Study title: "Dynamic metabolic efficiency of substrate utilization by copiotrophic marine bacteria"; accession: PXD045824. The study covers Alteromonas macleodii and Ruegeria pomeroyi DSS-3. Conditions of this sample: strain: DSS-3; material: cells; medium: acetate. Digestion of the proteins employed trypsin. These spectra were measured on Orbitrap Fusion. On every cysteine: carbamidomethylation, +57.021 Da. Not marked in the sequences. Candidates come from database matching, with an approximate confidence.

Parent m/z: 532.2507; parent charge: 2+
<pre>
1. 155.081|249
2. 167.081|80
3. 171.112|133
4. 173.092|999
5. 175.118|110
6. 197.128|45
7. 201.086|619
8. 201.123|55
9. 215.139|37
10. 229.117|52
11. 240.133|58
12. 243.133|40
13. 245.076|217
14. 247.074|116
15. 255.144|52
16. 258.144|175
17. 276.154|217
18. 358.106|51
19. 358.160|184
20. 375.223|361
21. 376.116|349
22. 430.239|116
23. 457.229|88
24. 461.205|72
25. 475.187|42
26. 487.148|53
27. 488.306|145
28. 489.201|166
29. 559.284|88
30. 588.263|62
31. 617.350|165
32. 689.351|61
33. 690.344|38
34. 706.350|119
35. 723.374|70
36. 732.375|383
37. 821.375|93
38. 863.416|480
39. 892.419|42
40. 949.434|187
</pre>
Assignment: AEMDEIVEK
Reliability: high, 99%
Mods: none | Theoretical neutral mass: 1062.4903 Da | Intensity explained: 73% | Organism: Ruegeria pomeroyi | Measured neutral mass: 1062.487 Da
Labelled peaks: 276.154 is y2; 375.223 is y3; 488.306 is y4; 617.350 is y5; 732.375 is y6; 863.416 is y7; 201.086 is b2; 258.144 is y2-18; 173.092 is a2; 201.123 is int(VE-28); 215.139 is int(EI-28); 229.117 is int(VE); 243.133 is int(EI); 245.076 is int(DE); 247.074 is int(MD); 358.106 is int(EMD-18); 358.160 is int(DEI); 376.116 is int(EMD); 457.229 is int(DEIV); 489.201 is int(MDEI)